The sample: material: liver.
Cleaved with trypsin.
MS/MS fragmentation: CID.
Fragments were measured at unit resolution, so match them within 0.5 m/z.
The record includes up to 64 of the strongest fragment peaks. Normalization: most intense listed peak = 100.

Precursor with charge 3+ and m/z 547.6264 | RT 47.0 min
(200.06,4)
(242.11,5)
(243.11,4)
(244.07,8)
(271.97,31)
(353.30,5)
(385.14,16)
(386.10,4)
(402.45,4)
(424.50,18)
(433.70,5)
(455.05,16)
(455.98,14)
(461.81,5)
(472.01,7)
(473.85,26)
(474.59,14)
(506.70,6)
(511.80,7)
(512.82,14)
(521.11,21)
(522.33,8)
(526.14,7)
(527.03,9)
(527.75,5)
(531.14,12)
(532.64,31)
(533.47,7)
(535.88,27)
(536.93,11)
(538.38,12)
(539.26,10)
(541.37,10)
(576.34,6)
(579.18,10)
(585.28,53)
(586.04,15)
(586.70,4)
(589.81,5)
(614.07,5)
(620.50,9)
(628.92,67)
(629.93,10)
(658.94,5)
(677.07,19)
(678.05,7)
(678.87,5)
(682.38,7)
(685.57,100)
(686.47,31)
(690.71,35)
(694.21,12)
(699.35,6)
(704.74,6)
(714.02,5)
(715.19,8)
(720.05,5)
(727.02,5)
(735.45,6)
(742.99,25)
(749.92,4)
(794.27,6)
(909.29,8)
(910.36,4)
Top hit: (cam)-VDLSPYPTISHINK (80%)
What each peak is: [(271.97, "b(2) or y(7)+++"), (385.14, "b(3)"), (386.10, "b(3) isotope"), (585.28, "y(10)++"), (628.92, "y(11)++"), (685.57, "y(12)++"), (690.71, "b(12)++"), (742.99, "y(13)++")]